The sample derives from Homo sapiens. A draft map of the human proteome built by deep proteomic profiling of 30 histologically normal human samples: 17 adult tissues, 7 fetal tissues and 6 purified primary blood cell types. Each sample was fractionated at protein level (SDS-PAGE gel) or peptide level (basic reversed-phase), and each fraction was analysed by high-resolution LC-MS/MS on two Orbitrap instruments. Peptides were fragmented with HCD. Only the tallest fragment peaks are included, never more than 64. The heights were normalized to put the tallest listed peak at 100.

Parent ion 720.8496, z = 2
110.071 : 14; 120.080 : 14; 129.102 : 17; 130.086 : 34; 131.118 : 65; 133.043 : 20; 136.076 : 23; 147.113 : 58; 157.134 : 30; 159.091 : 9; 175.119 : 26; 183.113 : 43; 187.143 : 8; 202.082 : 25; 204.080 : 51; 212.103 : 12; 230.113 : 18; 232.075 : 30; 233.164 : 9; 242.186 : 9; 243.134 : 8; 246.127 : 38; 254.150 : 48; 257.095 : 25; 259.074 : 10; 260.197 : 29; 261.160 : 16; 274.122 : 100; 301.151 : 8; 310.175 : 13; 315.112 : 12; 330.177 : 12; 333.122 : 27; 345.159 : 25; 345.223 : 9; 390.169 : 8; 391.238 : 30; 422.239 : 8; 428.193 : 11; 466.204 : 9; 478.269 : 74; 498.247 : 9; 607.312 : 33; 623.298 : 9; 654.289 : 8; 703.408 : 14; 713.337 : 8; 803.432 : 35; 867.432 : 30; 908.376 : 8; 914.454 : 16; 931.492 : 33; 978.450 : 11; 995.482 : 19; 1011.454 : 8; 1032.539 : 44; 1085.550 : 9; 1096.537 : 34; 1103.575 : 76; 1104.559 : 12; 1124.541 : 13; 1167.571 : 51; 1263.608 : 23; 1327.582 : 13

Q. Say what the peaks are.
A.
  147.11 y1
  260.20 y2
  391.24 y3
  478.27 y4
  607.31 y5
  867.43 y7
  995.48 y8
  498.25 y8 2+
  1096.54 y9
  1167.57 y10
  274.12 b2
  345.16 b3
  129.10 y1-H2O
  130.09 y1-NH3
  242.19 y2-H2O
  803.43 y7-CH4SO
  931.49 y8-CH4SO
  1032.54 y9-CH4SO
  1103.58 y10-CH4SO
  1263.61 y11-CH4SO
  428.19 b4-H2O
  246.13 a2
  301.15 int(ATQ)
  315.11 int(C[Carbamidomethyl]AT-H2O)
  333.12 int(C[Carbamidomethyl]AT)
  390.17 int(M[Oxidation]LE)
  133.04 C(cam) immonium

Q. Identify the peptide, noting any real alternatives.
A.
  IC[Carbamidomethyl]ATQM[Oxidation]LESMIK 99%

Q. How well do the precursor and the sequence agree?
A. The calculated m/z equals 720.8484; accordingly, the error equals +1.7 ppm.

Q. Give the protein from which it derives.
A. Pyruvate kinase PKM (PKM, P14618), residues 325 to 336.

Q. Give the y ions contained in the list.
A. y1, y2, y3, y4, y5, y7, y8, y9 and y10.